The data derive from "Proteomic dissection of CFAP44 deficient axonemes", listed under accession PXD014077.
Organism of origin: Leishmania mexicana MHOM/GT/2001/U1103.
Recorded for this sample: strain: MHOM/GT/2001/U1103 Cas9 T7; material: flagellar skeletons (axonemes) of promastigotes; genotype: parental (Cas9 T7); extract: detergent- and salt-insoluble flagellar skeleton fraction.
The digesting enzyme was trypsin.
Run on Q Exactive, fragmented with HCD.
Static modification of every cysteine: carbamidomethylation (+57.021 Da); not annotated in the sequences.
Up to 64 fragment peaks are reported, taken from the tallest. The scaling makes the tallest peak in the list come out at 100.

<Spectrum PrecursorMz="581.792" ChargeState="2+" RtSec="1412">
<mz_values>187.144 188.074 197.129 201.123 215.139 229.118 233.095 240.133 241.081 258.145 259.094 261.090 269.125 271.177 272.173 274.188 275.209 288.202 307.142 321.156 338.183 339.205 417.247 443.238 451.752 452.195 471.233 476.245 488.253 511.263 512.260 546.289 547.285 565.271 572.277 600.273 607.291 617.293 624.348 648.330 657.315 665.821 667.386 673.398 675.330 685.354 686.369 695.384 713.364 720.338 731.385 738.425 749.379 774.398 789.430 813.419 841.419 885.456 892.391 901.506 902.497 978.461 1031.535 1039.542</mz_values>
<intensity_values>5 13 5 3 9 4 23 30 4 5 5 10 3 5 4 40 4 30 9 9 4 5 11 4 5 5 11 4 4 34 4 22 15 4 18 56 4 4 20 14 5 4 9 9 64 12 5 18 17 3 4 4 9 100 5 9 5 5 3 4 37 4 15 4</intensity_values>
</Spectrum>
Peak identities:
y_2 +LR: 288.202
y_3 +E: 417.247
y_4 +E: 546.289
y_5 +E: 675.330
y_6 +V: 774.398
y_7 +K: 902.497
y_7 2+: 451.752
y_8 +E: 1031.535
b_2 +ME: 261.090
b_4 +KV: 488.253
b_5 +E: 617.293
y_2-NH3: 271.177
y_5-H2O: 657.315
y_7-NH3 2+: 443.238
b_5-NH3: 600.273
a_2: 233.095
int. VE-CO: 201.123
int. VE: 229.118
int. EK-H2O: 240.133
int. EE-H2O: 241.081
int. EK: 258.145
int. EE: 259.094
Possible identities: {"MEKVEEELR": "confident, 99%"}
Modifications: none
Formula: C48H83N13O18S
Calculated monoisotopic mass: 1161.5700 Da
Measured neutral mass: 1161.569 Da
Residues the ladder does not order: L8-R9